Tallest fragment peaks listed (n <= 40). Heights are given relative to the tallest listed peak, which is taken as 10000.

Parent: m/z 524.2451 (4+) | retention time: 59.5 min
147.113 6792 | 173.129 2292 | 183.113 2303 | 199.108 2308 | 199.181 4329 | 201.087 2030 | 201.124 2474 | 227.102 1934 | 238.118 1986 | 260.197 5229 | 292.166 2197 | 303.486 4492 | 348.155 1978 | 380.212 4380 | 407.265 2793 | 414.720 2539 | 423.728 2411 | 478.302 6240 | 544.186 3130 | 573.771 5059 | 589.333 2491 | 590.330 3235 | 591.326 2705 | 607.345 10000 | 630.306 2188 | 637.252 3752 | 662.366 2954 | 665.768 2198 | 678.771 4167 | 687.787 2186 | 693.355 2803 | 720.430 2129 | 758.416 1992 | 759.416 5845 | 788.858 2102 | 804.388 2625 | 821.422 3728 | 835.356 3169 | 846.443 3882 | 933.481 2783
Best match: YKPESDDLSAETIEAFLK + a calcium ion in place of two protons (+37.947 Da) (site open) (90%)
Peak labels: 607.345 = y5+ | 147.113 = y1+ | 478.302 = y4+ | 260.197 = y2+ | 573.771 = y10++ | 678.771 = b12-H2O++ | 637.252 = b11++ | 544.186 = internal-PESDD | 407.265 = y3+ | 589.333 = y5-H2O+ | 201.124 = internal-LS | 199.108 = internal-PE-CO | 183.113 = internal-LS-H2O | 173.129 = internal-LS-CO | 292.166 = b2+ | 720.430 = y6+ | 788.858 = y14++ | 201.087 = internal-EA | 348.155 = internal-EAF | 227.102 = internal-PE

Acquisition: Sample: Drosophila melanogaster. The study examines how synthetic foldamers that mimic double-stranded DNA affect the chromatin-bound proteome, with a focus on interference with the origin recognition complex. Drosophila cells were grown with 10 µM foldamer or without foldamer for 48 h, then separated into subcellular fractions for proteomic comparison. Experimental condition: material: cultured cells; medium: Schneider's Drosophila medium; time: 48 h. enzyme=trypsin. The fragmentation method was HCD, and the measurements were made on Q Exactive HF.